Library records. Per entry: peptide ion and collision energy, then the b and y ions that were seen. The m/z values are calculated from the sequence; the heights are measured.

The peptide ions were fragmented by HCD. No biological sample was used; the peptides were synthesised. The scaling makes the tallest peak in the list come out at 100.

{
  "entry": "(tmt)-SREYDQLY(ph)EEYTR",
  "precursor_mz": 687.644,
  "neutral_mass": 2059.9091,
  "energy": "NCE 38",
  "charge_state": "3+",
  "mzs": [175.119, 237.155, 276.167, 301.677, 317.202, 383.208, 439.230, 440.722, 473.303, 504.751, 561.293, 568.273, 682.808, 697.315, 747.329, 765.409, 811.850, 880.436, 893.382, 940.345, 943.906, 1008.495, 1053.429, 1181.487, 1296.514],
  "intensities": [21, 5, 7, 8, 1, 4, 13, 100, 1, 19, 14, 10, 11, 12, 12, 1, 16, 6, 2, 12, 3, 2, 6, 1, 2],
  "annotation": ["y1", "b2^2", "y2", "b3^2", "b1", "b4^2", "y3", "b5^2", "b2", "b6^2", "b7^2", "y4", "b8^2", "y5", "b9^2", "b4", "b10^2", "b5", "b11^2", "y6", "b12^2", "b6", "y7", "y8", "y9"]
}

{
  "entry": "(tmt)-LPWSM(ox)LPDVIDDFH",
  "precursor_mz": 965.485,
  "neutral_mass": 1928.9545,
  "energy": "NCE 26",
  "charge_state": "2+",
  "mzs": [156.077, 303.145, 343.254, 418.172, 440.307, 533.199, 626.386, 646.283, 713.418, 745.352, 794.361, 860.454, 957.431, 973.538, 1070.515, 1185.618, 1217.551, 1284.686, 1304.583, 1397.770, 1512.797, 1587.715, 1627.824, 1774.892],
  "intensities": [100, 57, 96, 25, 2, 29, 9, 16, 6, 18, 16, 9, 25, 36, 4, 14, 2, 10, 3, 9, 6, 16, 12, 11],
  "annotation": ["y1", "y2", "b1", "y3", "b2", "y4", "b3", "y5", "b4", "y6", "y13^2", "b5", "y8", "b6", "y9", "b8", "y10", "b9", "y11", "b10", "b11", "y13", "b12", "b13"]
}

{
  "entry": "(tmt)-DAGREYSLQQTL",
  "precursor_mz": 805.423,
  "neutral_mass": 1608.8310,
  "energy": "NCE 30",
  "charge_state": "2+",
  "mzs": [132.102, 233.150, 345.197, 361.208, 416.234, 461.235, 473.256, 489.267, 504.751, 561.293, 602.351, 625.322, 629.357, 689.352, 739.875, 758.399, 1008.495, 1121.579, 1194.611, 1249.637, 1265.648, 1377.696],
  "intensities": [14, 27, 51, 10, 7, 5, 3, 4, 11, 11, 1, 58, 5, 100, 56, 6, 3, 9, 3, 13, 16, 4],
  "annotation": ["y1", "y2", "b1", "y3", "b2", "b6^2", "b3", "y4", "b7^2", "b8^2", "y5", "b9^2", "b4", "b10^2", "b11^2", "b5", "b7", "b8", "y10", "b9", "y11", "b10"]
}

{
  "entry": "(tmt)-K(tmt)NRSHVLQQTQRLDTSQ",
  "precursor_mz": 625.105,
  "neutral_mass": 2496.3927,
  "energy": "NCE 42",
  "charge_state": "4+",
  "mzs": [147.076, 234.108, 361.226, 394.249, 431.943, 472.806, 474.630, 517.316, 541.335, 590.869, 645.718, 647.411, 711.441, 721.755, 755.438, 775.470, 847.427, 948.474],
  "intensities": [81, 26, 31, 34, 29, 12, 26, 17, 80, 60, 15, 42, 27, 100, 11, 61, 12, 16],
  "annotation": ["y1", "y2", "b5^3", "b6^3", "b7^3", "b4^2", "b8^3", "b9^3", "b5^2", "b6^2", "b12^3", "b7^2", "b8^2", "b14^3", "b15^3", "b9^2", "y7", "y8"]
}

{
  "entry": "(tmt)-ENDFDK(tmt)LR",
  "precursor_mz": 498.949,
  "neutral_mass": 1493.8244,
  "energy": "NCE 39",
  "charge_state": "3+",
  "mzs": [175.119, 288.203, 323.234, 359.213, 380.748, 454.282, 473.256, 511.795, 568.817, 588.283, 604.322, 645.461, 660.864, 735.351, 760.488, 850.378, 1136.626],
  "intensities": [76, 7, 99, 19, 6, 100, 16, 4, 15, 95, 41, 3, 24, 5, 1, 29, 2],
  "annotation": ["y1", "y2", "y3^2", "b1", "y4^2", "y5^2", "b2", "y6^2", "y7^2", "b3", "b6^2", "y3", "b7^2", "b4", "y4", "b5", "y7"]
}

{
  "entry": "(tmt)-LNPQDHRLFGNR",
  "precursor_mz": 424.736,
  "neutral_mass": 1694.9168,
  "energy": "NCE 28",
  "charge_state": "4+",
  "mzs": [175.119, 300.503, 338.846, 343.254, 346.183, 364.203, 381.722, 413.883, 450.252, 457.297, 493.252, 507.765, 571.794, 606.336, 620.321],
  "intensities": [3, 9, 2, 25, 4, 2, 5, 56, 100, 71, 3, 43, 13, 2, 6],
  "annotation": ["y1", "y7^3", "y8^3", "b1", "y3", "b7^3", "y6^2", "y10^3", "y7^2", "b2", "y4", "y8^2", "y9^2", "y5", "y10^2"]
}

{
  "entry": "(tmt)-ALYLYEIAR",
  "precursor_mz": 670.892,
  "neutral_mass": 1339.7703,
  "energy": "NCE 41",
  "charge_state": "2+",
  "mzs": [175.119, 246.156, 301.207, 359.240, 414.291, 488.283, 577.355, 651.346, 690.439, 764.430, 853.502, 927.493, 982.545, 1040.578, 1095.629],
  "intensities": [88, 13, 69, 34, 59, 10, 100, 13, 99, 14, 40, 18, 44, 16, 2],
  "annotation": ["y1", "y2", "b1", "y3", "b2", "y4", "b3", "y5", "b4", "y6", "b5", "y7", "b6", "y8", "b7"]
}

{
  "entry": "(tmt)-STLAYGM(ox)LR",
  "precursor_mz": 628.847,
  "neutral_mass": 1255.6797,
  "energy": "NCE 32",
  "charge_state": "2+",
  "mzs": [175.119, 288.203, 317.202, 418.250, 492.260, 531.334, 602.371, 655.323, 726.360, 765.434, 822.456, 839.444, 940.492, 969.491, 1082.575],
  "intensities": [95, 25, 41, 31, 5, 47, 100, 6, 11, 45, 79, 9, 11, 26, 10],
  "annotation": ["y1", "y2", "b1", "b2", "y4", "b3", "b4", "y5", "y6", "b5", "b6", "y7", "y8", "b7", "b8"]
}

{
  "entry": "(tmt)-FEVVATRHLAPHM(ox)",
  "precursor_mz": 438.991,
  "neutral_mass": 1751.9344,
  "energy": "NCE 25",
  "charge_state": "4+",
  "mzs": [166.053, 303.112, 350.515, 377.239, 383.538, 400.165, 416.561, 428.254, 451.933, 471.202, 489.751, 506.281, 525.269, 529.970, 574.803, 585.335, 605.350, 624.338, 677.396, 704.418],
  "intensities": [7, 8, 7, 13, 19, 27, 3, 3, 5, 5, 15, 75, 100, 4, 47, 14, 71, 5, 7, 3],
  "annotation": ["y1", "y2", "y9^3", "b1", "y10^3", "y3", "y11^3", "b9^3", "b10^3", "y4", "y8^2", "b2", "y9^2", "b12^3", "y10^2", "b8^2", "b3", "y11^2", "b10^2", "b4"]
}

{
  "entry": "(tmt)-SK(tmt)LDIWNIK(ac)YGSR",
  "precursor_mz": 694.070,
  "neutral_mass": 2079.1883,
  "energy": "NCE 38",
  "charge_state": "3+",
  "mzs": [175.119, 262.151, 317.202, 319.172, 337.734, 394.276, 451.789, 482.236, 508.331, 601.371, 652.341, 658.392, 714.934, 765.425, 799.987, 879.468, 882.504, 902.571, 953.546, 1015.655, 1065.548, 1178.632, 1293.659],
  "intensities": [10, 1, 2, 5, 4, 3, 100, 7, 13, 9, 10, 26, 8, 6, 4, 8, 2, 4, 3, 1, 6, 10, 2],
  "annotation": ["y1", "y2", "b1", "y3", "b2^2", "b3^2", "b4^2", "y4", "b5^2", "b6^2", "y5", "b7^2", "b8^2", "y6", "b9^2", "y7", "y12^2", "b4", "b12^2", "b5", "y8", "y9", "y10"]
}

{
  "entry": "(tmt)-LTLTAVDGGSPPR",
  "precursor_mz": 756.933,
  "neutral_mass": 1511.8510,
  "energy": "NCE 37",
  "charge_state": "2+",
  "mzs": [175.119, 272.172, 343.254, 369.224, 444.302, 456.257, 513.278, 557.386, 570.299, 658.434, 685.326, 729.471, 784.395, 828.539, 855.432, 943.566, 956.480, 1000.588, 1057.609, 1069.564, 1144.641, 1170.611],
  "intensities": [8, 2, 30, 22, 25, 2, 2, 15, 100, 17, 6, 19, 6, 11, 11, 27, 17, 3, 7, 12, 11, 27],
  "annotation": ["y1", "y2", "b1", "y3", "b2", "y4", "y5", "b3", "y6", "b4", "y7", "b5", "y8", "b6", "y9", "b7", "y10", "b8", "b9", "y11", "b10", "y12"]
}

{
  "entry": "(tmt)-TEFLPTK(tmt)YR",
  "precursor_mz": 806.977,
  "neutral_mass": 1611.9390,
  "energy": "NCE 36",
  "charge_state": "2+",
  "mzs": [175.119, 331.218, 338.182, 447.274, 460.260, 577.350, 607.329, 638.389, 719.921, 720.413, 893.541, 1006.625, 1153.693, 1282.736, 1438.835],
  "intensities": [40, 40, 7, 7, 80, 13, 87, 13, 20, 80, 100, 33, 53, 40, 33],
  "annotation": ["y1", "b1", "y2", "y5^2", "b2", "y7^2", "b3", "b7^2", "b8^2", "b4", "y5", "y6", "y7", "y8", "b8"]
}

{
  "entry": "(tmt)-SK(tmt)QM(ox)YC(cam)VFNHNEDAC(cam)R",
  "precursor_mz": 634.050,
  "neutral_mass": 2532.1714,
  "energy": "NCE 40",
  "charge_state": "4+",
  "mzs": [175.119, 335.150, 337.734, 401.763, 406.187, 451.183, 475.281, 521.214, 556.812, 636.828, 650.256, 686.362, 759.896, 764.299, 802.519, 816.918, 901.358, 1015.401, 1162.469],
  "intensities": [73, 9, 15, 36, 85, 16, 33, 36, 28, 53, 55, 25, 12, 100, 5, 15, 33, 20, 16],
  "annotation": ["y1", "y2", "b2^2", "b3^2", "y3", "y7^2", "b4^2", "y4", "b5^2", "b6^2", "y5", "b7^2", "b8^2", "y6", "b3", "b9^2", "y7", "y8", "y9"]
}